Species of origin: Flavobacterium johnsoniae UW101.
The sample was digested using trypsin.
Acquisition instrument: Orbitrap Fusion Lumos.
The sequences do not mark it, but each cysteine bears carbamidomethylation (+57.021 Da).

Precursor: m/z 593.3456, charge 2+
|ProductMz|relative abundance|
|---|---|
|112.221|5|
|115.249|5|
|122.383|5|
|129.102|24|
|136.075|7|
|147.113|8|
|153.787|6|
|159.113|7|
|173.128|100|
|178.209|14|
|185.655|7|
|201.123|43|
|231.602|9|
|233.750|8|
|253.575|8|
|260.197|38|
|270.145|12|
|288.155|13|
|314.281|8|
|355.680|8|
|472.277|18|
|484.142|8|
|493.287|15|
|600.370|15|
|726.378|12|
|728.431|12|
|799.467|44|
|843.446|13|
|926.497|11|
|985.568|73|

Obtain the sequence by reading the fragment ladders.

Taking the precursor at m/z 593.3456 with its charge of 2+, we get a neutral mass of 1184.677 Da.

Reading from the C-terminal end, the y series starts at water plus a proton (19.018):
y1 147.113: +128.095 = K
y2 260.197: +113.084 = L/I
y4 472.277: +212.080 = possibly D + P (order not shown)
y5 600.370: +128.093 = K
y6 728.431: +128.061 = Q
y7 799.467: +71.036 = A
y9 985.568: +186.101 = possibly S + V (order not shown)
Subtract the last y ion from the whole peptide (MH+): 200.12 = possibly L/I + S, or T + V (order not shown)

b ions: N-terminus first, starting mass one proton (1.007):
b2 201.123: +200.116 = possibly L/I + S, or T + V (order not shown)
b3 288.155: +87.032 = S
b(n) 926.497: +638.342 = an open gap
Taking water and the last b ion from MH+ leaves 241.18 = possibly K + L/I (order not shown)

From b 288.155, y 799.467 and the neutral mass: 99.07 = V

Sequence with mass gaps: [200.116 Da]SVAQK[212.080 Da]LK. L = Leu or Ile.

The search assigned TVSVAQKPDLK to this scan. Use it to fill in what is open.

TV weighs 200.116, for the gap of 200.116.
PD weighs 212.080, for the gap of 212.080.
The whole peptide comes to 1184.676 Da, against 1184.677 measured.

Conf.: 99%
Peaks accounted for:
m/z 147.11: y1
m/z 260.20: y2
m/z 472.28: y4
m/z 600.37: y5
m/z 728.43: y6
m/z 799.47: y7
m/z 985.57: y9
m/z 493.29: y9^2
m/z 201.12: b2
m/z 288.16: b3
m/z 926.50: b9
m/z 129.10: y1-H2O
m/z 270.15: b3-H2O
m/z 173.13: a2